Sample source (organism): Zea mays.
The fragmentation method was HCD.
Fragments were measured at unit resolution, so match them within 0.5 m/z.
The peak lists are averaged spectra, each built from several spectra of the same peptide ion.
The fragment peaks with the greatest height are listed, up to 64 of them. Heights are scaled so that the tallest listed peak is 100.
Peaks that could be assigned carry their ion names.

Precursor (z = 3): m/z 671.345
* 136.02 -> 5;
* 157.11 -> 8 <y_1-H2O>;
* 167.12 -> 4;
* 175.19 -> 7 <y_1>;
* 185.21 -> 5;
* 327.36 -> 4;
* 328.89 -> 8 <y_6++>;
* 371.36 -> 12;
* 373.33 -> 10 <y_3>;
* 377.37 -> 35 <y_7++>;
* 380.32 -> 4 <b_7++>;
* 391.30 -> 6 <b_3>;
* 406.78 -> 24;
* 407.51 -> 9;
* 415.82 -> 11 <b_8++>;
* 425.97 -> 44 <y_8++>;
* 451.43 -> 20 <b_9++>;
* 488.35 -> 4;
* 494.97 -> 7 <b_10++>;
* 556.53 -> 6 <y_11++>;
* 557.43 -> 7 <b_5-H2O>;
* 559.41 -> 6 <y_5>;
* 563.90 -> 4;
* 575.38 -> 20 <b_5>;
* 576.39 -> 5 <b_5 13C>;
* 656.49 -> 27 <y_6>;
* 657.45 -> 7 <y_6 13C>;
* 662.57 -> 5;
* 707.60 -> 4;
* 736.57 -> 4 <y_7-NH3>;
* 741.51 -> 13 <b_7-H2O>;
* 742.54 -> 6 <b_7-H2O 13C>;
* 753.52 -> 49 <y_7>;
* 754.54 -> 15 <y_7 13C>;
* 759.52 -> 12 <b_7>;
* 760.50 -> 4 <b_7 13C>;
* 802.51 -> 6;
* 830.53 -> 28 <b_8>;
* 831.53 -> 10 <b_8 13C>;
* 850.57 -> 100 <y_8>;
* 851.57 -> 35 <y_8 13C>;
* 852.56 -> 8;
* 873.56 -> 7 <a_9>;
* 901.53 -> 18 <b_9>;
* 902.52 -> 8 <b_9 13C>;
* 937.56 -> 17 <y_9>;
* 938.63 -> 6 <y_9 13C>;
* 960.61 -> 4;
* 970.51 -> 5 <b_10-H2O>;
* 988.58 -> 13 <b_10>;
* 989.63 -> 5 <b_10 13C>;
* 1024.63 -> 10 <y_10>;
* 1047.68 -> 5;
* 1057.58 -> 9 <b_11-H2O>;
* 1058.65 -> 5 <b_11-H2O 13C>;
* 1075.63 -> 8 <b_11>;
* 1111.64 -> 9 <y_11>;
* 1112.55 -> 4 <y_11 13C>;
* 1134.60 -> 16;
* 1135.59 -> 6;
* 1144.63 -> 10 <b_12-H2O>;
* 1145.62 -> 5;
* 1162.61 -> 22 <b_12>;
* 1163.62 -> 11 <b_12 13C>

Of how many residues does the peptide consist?
20 residues long.

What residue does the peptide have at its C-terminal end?
R, that is, arginine.

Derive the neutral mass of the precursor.
2011.013 Da, which is the difference m/z − 1.00728 multiplied by 3.

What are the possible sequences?
1. RSFPSPSAASSSPPPADVVR, probability 99%

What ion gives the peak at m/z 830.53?
At m/z 830.53: b_8, corresponding to the first 8 residues (RSFPSPSA), charge 1+.

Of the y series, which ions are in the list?
y1, y3, y5, y6, y7, y8, y9, y10 and y11.